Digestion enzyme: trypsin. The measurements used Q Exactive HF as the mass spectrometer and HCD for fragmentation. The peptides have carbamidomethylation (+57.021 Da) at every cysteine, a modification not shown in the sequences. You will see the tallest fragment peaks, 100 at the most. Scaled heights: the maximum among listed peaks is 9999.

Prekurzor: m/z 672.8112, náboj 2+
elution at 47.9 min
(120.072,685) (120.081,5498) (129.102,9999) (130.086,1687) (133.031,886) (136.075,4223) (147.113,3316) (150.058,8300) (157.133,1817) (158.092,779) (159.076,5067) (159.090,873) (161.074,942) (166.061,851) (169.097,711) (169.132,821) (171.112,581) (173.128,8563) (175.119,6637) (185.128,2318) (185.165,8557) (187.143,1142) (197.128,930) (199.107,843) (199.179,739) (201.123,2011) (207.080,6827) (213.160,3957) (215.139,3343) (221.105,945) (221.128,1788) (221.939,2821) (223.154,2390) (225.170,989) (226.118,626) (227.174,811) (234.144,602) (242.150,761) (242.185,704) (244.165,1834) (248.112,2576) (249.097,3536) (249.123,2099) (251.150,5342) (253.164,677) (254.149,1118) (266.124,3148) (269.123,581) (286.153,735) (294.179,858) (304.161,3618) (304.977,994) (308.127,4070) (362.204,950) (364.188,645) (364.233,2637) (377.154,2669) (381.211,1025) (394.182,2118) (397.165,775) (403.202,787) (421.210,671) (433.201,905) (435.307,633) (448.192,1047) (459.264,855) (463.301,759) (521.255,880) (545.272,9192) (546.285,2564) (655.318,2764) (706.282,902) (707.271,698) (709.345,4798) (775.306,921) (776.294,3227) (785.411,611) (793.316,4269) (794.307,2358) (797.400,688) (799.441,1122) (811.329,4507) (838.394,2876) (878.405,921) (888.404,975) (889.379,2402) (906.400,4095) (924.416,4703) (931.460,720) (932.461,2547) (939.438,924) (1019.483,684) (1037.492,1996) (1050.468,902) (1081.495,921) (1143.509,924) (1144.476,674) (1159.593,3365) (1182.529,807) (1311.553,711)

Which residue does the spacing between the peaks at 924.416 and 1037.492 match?
The peaks are 113.076 apart, matching leucine or isoleucine (L/I) with residue mass 113.084.

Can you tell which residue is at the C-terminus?
That is methionine (M).

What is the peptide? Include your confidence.
#1 QHQAGSDSLLTGM (confident, 99%)

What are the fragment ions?
150.058 y1, 207.080 y2, 308.127 y3, 421.210 y4, 266.124 b2, 394.182 b3, 811.329 b8, 924.416 b9, 1037.492 b10, 403.202 y4-H2O, 248.112 b2-H2O, 249.097 b2-NH3, 377.154 b3-NH3, 448.192 b4-NH3, 706.282 b7-H2O, 707.271 b7-NH3, 793.316 b8-H2O, 794.307 b8-NH3, 397.165 b8-H2O^2, 906.400 b9-H2O, 1019.483 b10-H2O

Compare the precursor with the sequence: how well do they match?
-4.5 ppm, based on a calculated m/z of 672.8143.